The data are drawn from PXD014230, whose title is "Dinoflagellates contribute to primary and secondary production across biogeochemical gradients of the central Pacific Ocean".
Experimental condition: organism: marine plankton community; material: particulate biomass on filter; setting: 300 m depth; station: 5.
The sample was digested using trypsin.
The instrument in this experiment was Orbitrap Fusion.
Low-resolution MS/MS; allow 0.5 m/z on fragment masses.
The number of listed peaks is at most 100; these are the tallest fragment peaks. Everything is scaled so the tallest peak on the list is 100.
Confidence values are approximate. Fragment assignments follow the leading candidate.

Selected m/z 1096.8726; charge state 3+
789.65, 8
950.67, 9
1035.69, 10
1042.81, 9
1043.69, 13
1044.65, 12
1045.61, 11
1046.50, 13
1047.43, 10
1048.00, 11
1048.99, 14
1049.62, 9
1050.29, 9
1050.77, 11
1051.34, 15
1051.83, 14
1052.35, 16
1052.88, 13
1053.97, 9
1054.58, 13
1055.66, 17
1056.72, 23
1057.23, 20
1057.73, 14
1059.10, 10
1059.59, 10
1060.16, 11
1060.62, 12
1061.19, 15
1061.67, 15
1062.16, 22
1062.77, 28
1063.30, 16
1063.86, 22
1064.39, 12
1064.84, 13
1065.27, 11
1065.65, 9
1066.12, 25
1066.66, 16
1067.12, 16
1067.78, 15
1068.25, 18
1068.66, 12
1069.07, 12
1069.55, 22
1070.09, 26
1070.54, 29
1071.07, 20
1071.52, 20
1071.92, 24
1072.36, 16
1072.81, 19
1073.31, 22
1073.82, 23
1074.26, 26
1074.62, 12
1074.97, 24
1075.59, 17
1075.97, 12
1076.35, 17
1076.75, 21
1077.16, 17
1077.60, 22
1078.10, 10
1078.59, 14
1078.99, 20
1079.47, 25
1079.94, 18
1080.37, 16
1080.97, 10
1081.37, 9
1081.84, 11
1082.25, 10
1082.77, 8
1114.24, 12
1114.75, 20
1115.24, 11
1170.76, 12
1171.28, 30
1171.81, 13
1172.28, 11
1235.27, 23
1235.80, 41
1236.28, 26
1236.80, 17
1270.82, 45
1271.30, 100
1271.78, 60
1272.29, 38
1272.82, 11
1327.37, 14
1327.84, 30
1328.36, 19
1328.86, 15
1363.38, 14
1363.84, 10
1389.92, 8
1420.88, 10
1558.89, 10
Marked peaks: y18^2 = 1056.72; y19^2 = 1114.24; y20^2 = 1170.76; y21^2 = 1235.27; y22^2 = 1270.82; y23^2 = 1327.37
Best candidate: TAFEDAIAELDNVAEDSYKDSTLIM(+15.99)QLLR via the M+1 peak (toss-up)